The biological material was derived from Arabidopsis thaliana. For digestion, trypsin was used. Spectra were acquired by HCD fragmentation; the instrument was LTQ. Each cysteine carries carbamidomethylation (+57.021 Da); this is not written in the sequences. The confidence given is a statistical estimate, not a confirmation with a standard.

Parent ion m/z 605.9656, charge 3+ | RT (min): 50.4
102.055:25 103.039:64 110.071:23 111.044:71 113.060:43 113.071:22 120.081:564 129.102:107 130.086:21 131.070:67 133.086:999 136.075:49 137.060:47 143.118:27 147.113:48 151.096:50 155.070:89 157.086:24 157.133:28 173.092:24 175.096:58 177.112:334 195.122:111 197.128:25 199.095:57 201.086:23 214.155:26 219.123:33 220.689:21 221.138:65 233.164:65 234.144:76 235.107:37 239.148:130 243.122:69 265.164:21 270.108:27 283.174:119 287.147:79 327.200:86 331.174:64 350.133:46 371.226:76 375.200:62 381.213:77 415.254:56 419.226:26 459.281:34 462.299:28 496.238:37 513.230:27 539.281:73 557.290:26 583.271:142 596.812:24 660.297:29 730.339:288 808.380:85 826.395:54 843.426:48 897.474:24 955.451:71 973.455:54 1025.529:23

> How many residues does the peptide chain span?
Number of residues: 16.

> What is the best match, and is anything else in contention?
EALKDPGDFLFSDFSK, probability 99%

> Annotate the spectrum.
102.06 is a1 | 120.08 is imm. F | 129.10 is y1-H2O | 130.09 is y1-NH3 | 147.11 is y1 | 173.09 is a2 | 201.09 is b2 | 234.14 is y2 | 270.11 is int(DPG) | 350.13 is int(FSD) | 381.21 is y3 | 496.24 is y4 | 539.28 is b5-H2O | 557.29 is b5 | 583.27 is y5 | 730.34 is y6 | 808.38 is b8-H2O | 826.40 is b8 | 843.43 is y7 | 955.45 is b9-H2O | 973.46 is b9

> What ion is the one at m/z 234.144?
At m/z 234.144: y2, corresponding to the last 2 residues (SK), charge 1+.

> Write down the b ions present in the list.
b2, b5, b8 and b9.

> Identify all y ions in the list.
y1, y2, y3, y4, y5, y6 and y7.